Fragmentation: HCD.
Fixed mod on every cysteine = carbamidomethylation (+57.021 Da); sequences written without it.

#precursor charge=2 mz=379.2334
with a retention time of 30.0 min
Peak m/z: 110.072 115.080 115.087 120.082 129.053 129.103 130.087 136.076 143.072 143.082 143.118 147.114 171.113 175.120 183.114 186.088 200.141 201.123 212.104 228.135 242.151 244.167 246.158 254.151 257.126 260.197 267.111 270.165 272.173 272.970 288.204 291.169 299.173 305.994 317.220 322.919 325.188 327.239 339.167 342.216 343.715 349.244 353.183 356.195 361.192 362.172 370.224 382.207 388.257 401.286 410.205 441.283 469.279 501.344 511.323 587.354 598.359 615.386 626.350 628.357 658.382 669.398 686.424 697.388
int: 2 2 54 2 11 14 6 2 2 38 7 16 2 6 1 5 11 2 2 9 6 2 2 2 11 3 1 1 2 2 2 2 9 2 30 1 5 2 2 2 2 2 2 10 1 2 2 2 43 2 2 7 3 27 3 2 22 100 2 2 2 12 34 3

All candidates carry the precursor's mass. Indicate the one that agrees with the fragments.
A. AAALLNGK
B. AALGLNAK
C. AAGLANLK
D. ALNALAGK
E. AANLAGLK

Selected: E, AANLAGLK. Matches (b and y ions) = 5 for A, 5 for B, 6 for C, 5 for D and 10 for E.

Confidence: confident
Peak labels: 115.087 is a2, 129.103 is y1-H2O, 130.087 is y1-NH3, 143.082 is b2, 143.118 is int GL-CO, 147.114 is y1, 171.113 is int GL, 186.088 is int AN, 200.141 is int NL-CO, 228.135 is int NL, 242.151 is int LAG, 257.126 is b3, 260.197 is y2, 299.173 is int ANL, 317.220 is y3, 343.715 is y7 2+, 353.183 is b4-NH3, 356.195 is int NLAG, 388.257 is y4, 501.344 is y5, 598.359 is y6-NH3, 615.386 is y6, 669.398 is y7-NH3, 686.424 is y7